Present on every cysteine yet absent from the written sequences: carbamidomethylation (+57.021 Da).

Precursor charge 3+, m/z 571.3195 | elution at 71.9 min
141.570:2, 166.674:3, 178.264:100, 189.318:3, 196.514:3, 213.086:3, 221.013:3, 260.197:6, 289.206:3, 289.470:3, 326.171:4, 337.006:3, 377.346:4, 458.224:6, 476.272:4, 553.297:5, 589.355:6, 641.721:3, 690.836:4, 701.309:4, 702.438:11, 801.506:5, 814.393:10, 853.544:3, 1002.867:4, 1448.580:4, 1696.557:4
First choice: (ac)-SSSGKPDLPVLLTDLK (90%)
Monoisotopic mass: 1710.9404 Da | Precursor mass error: -2.2 ppm | Explained intensity: 26% | Observed mass: 1710.937 Da | Order taken from the database: S1-D7, T13-D14, L15-K16
Peak assignments:
ion	m/z
y2	260.197
internal PDL	326.171
y4	476.272
b11-H2O(2+)	553.297
y5	589.355
b7	701.309
y6	702.438
y7	801.506
b8	814.393

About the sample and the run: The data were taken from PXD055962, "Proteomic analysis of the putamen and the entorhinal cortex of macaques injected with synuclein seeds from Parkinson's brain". Putamen and entorhinal cortex patches lysed in RIPA; 5 µg protein short SDS-PAGE, in-gel trypsin digestion, peptide extraction; label-free LC-MS/MS on Orbitrap Fusion Lumos. Recorded for this sample: organism: Papio (baboon). The peptides come from proteins digested with trypsin. Mass spectrometer: Orbitrap Fusion Lumos. Fragmentation method: HCD.